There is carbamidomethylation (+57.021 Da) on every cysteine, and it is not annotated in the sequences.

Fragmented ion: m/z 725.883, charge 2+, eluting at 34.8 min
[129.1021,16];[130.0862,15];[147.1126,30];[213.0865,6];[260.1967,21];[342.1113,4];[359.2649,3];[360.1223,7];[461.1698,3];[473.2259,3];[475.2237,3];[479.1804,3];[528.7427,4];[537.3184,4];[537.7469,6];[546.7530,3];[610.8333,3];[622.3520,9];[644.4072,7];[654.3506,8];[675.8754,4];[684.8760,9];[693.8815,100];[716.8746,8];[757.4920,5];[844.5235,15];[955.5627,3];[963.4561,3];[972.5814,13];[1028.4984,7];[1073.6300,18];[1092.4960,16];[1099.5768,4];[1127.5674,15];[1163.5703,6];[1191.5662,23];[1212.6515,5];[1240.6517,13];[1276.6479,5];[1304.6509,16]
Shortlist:
#1 (ac)-TSM(ox)TQSLREVIK (99%)
Monoisotopic mass: 1449.7497 Da
Backbone bonds with an ion: 11 of 11
Organism: Homo sapiens
Observed mass: 1449.751 Da
Identified fragments: {"y(1)-H2O": 129.1021, "y(1)-NH3": 130.0862, "y(1)": 147.1126, "b(2)-H2O": 213.0865, "y(2)": 260.1967, "y(3)": 359.2649, "b(3)-H2O": 360.1223, "b(4)-H2O": 461.1698, "b(8)-H2O²⁺": 473.2259, "b(4)": 479.1804, "y(9)²⁺": 537.3184, "b(9)-H2O²⁺": 537.7469, "b(9)²⁺": 546.7530, "y(10)²⁺": 610.8333, "y(11)-CH4SO²⁺": 622.3520, "y(5)": 644.4072, "y(11)²⁺": 654.3506, "precursor-CH4SO²⁺": 693.8815, "precursor-H2O²⁺": 716.8746, "y(6)": 757.4920, "y(7)": 844.5235, "y(8)-NH3": 955.5627, "b(8)": 963.4561, "y(8)": 972.5814, "b(9)-CH4SO": 1028.4984, "y(9)": 1073.6300, "b(9)": 1092.4960, "b(10)-CH4SO": 1127.5674, "a(10)": 1163.5703, "b(10)": 1191.5662, "b(11)-CH4SO": 1240.6517, "a(11)": 1276.6479, "b(11)": 1304.6509}

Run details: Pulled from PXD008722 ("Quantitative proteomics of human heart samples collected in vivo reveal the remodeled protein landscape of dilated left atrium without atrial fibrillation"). In terms of species, the sample is from Homo sapiens. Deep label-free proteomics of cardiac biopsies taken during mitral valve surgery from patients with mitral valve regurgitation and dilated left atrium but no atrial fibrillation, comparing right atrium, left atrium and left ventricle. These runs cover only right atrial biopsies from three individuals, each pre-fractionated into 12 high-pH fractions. Protein cleavage by trypsin. Instrument and fragmentation method: Q Exactive, HCD.